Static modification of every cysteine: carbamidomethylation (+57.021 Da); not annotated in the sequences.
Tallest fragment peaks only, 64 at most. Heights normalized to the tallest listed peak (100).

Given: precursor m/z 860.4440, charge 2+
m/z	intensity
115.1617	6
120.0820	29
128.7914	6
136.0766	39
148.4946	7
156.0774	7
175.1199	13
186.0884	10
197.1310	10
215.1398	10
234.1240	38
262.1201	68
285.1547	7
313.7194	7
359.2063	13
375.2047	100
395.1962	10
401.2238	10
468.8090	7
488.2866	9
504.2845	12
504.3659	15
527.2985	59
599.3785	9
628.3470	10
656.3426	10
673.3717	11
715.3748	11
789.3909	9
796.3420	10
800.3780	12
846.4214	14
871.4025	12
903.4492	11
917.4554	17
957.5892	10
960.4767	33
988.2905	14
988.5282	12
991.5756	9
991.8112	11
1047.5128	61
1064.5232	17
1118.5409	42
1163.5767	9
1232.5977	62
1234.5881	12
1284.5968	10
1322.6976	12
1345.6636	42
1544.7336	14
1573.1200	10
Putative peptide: NFLLNASGSTSTPAPSR
Match confidence: 0.99
PTMs: none; Calculated monoisotopic mass: 1718.8588 Da; Intensity explained: 63%; From protein: ATP-citrate synthase (ACLY, P53396); Taxon: Homo sapiens; Precursor neutral mass: 1718.873 Da
Matched peaks:
120.0820	Imm-F
175.1199	y1
186.0884	internal NA
234.1240	a2
262.1201	b2
359.2063	y3
375.2047	b3
488.2866	b4
527.2985	y5
628.3470	y6
656.3426	b6-NH3
673.3717	b6
715.3748	y7
903.4492	y9
960.4767	y10
1047.5128	y11
1118.5409	y12
1232.5977	y13
1345.6636	y14

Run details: The biological source of the sample is Homo sapiens. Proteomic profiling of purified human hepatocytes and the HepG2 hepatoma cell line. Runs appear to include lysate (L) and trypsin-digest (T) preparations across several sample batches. Experimental condition: method: Q Exactive, LC-MS/MS. Peptide fragmentation: HCD.